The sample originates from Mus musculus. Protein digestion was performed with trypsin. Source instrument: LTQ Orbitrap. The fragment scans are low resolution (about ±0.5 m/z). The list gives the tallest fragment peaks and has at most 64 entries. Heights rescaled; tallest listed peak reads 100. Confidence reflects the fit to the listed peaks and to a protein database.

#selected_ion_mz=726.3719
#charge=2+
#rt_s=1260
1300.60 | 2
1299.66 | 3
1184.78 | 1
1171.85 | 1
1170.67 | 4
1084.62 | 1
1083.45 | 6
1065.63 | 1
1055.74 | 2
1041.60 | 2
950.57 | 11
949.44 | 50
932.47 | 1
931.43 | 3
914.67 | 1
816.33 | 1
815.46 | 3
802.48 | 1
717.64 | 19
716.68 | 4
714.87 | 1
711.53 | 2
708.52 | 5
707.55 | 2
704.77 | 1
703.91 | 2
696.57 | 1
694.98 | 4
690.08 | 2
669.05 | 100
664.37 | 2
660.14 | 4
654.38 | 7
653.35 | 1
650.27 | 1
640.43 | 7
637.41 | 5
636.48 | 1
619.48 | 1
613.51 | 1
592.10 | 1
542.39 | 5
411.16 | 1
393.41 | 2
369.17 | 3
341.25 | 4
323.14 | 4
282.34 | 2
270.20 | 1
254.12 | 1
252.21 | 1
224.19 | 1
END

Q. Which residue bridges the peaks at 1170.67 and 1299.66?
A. The observed gap, 128.99, agrees with the residue mass of glutamate (E), 129.04.

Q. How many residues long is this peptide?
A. Residue count: 13.

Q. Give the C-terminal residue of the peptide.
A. Lysine, written K.

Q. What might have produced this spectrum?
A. DGPVK(+6.02)PQSPEEEK(+6.02) (firm)

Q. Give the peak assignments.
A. 669.05 y12^2 | 949.44 y8 | 717.64 precursor-18^2 | 950.57 y8 M+1 | 640.43 y11^2 | 1083.45 y9 | 542.39 y9^2 | 637.41 y5 | 1170.67 b11 | 341.25 a4 | 931.43 y8-18 | 815.46 b8 | 369.17 b4 | 1299.66 b12 | 393.41 y3-18 | 707.55 y6-17 | 1300.60 b12 M+1 | 816.33 b8 M+1 | 1084.62 y9 M+1 | 1171.85 b11 M+1

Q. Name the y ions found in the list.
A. y5, y8, y9, y11 and y12.

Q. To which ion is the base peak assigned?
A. At m/z 669.05 the ion is y12^2, which denotes the last 12 residues (GPVKPQSPEEEK), charge 2+.

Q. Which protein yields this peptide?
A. Zinc transporter SLC39A7 (Slc39a7, Q31125), residues 305 to 317.